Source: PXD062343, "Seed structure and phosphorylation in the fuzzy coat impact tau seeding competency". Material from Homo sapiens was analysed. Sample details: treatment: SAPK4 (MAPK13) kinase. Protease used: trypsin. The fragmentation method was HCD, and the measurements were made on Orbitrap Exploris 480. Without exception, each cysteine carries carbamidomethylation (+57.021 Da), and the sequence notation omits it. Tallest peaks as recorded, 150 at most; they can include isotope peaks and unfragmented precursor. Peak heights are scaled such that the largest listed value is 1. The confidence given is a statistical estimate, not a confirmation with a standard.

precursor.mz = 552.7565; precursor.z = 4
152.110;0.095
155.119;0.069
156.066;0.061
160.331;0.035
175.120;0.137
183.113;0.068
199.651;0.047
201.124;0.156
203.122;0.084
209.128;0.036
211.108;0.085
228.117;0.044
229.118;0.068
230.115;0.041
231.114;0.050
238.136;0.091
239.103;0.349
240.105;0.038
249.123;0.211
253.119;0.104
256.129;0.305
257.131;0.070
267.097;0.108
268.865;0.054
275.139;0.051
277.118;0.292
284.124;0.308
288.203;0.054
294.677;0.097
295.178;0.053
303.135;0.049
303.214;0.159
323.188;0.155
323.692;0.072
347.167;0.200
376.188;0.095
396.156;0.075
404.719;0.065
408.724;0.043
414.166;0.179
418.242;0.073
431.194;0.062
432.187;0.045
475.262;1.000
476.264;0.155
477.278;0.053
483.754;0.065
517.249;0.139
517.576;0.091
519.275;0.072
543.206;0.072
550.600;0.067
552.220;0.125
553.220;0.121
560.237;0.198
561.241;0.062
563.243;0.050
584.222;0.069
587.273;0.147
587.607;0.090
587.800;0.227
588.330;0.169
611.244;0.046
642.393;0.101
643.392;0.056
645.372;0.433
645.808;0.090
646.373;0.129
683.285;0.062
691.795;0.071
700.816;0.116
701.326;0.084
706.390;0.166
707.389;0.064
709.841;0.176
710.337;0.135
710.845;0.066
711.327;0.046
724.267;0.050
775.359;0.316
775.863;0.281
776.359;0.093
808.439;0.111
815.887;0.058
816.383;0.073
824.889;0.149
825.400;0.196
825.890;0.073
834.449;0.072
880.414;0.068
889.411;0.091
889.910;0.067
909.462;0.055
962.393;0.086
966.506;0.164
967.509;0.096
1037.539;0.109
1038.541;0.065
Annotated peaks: 303.214 y2 +RK, 152.110 y2²⁺, 418.242 y3 +D, 475.262 y4 +G, 238.136 y4²⁺, 294.677 y5²⁺ +L, 645.372 y6 +G, 323.188 y6²⁺, 808.439 y7 +Y, 404.719 y7²⁺, 966.506 y9 +GT, 483.754 y9²⁺, 1037.539 y10 +A, 519.275 y10²⁺, 587.800 y11²⁺ +H, 709.841 y13²⁺ +ED, 775.359 y14²⁺ +M, 517.249 y14³⁺, 824.889 y15²⁺ +V, 889.411 y16²⁺ +E, 284.124 b2 +[Delta:H(2)C(2)]-QE, 431.194 b3 +F, 560.237 b4 +E, 815.887 y15-H2O²⁺, 816.383 y15-NH3²⁺, 880.414 y16-H2O²⁺, 267.097 b2-NH3, 414.166 b3-NH3, 543.206 b4-NH3, 691.795 b12-H2O²⁺, 256.129 a2, 201.124 internal EV-CO, 203.122 internal VM-CO, 211.108 internal EV-H2O, 229.118 internal EV, 230.115 internal AGT, 231.114 internal VM, 249.123 internal EF-CO, 277.118 internal EF, 376.188 internal FEV, 257.131 a2 iso1, 295.178 y5²⁺ iso1, 323.692 y6²⁺ iso1, 476.264 y4 iso1, 561.241 b4 iso1, 646.373 y6 iso1, 710.337 y13²⁺ iso1, 710.845 y13²⁺ iso2, 775.863 y14²⁺ iso1, 776.359 y14²⁺ iso2, 889.910 y16²⁺ iso1, 967.509 y9 iso1, 1038.541 y10 iso1
Candidate sequences:
1. [Delta:H(2)C(2)]-QEFEVMEDHAGTYGLGDRK 85%
2. none of these 15%
PTMs: an acetaldehyde adduct on the N-terminus
Precursor mass error: +0.7 ppm
Explained intensity: 66%
Species: Homo sapiens